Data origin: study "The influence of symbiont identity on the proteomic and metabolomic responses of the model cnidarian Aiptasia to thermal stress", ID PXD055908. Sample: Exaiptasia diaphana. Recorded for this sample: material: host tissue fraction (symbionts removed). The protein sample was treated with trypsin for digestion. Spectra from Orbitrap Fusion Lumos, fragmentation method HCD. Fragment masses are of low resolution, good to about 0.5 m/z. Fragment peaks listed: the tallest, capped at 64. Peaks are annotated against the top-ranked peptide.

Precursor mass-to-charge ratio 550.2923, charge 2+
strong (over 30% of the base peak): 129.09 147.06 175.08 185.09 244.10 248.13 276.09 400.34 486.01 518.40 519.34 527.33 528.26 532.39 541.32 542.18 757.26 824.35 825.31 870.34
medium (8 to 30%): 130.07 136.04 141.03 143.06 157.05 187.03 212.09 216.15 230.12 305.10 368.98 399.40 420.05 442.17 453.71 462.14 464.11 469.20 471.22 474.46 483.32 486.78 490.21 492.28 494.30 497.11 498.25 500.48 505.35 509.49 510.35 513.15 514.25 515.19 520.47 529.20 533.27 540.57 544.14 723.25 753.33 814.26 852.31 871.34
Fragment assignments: 129.09 = b1 | 541.32 = p-H2O++ | 870.34 = y8 | 147.06 = y1 | 757.26 = y7 | 248.13 = y2 | 230.12 = b2 | 212.09 = b2-H2O | 462.14 = y4 | 852.31 = b8 | 871.34 = y8 iso1
Call: [+57.0215]-ATLSAHVDTK
Probability correct: 0.55
Next best: QTSIHKEEK (0.25)
More than one sequence is compatible with the scan.
Neutral mass: 1098.570 Da